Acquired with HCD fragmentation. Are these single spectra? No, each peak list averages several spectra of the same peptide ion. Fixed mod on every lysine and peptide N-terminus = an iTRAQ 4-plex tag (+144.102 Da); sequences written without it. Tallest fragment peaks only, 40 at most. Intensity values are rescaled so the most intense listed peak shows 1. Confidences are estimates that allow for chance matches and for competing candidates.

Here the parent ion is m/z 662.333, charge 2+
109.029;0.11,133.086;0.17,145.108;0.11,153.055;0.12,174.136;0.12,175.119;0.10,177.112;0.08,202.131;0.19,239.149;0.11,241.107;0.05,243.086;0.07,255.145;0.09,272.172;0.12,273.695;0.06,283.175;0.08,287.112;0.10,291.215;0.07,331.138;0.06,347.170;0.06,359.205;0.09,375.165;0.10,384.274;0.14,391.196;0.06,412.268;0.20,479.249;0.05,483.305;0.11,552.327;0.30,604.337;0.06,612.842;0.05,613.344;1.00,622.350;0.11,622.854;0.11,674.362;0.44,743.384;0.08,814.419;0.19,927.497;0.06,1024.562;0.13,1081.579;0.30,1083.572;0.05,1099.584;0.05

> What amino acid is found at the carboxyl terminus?
Arginine, symbol R.

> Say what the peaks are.
145.108 is cleaved tag | 174.136 is a1 | 175.119 is y1 | 202.131 is b1 | 255.145 is y2-NH3 | 272.172 is y2 | 359.205 is y3 | 384.274 is a3 | 412.268 is b3 | 483.305 is b4 | 552.327 is b5-H3PO4 | 613.344 is precursor-H3PO4++ | 674.362 is y6 | 743.384 is y7-H3PO4 | 814.419 is y8-H3PO4 | 927.497 is y9-H3PO4 | 1024.562 is y10-H3PO4

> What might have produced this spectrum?
  GPLAS[+79.9663]PAFSPR - very high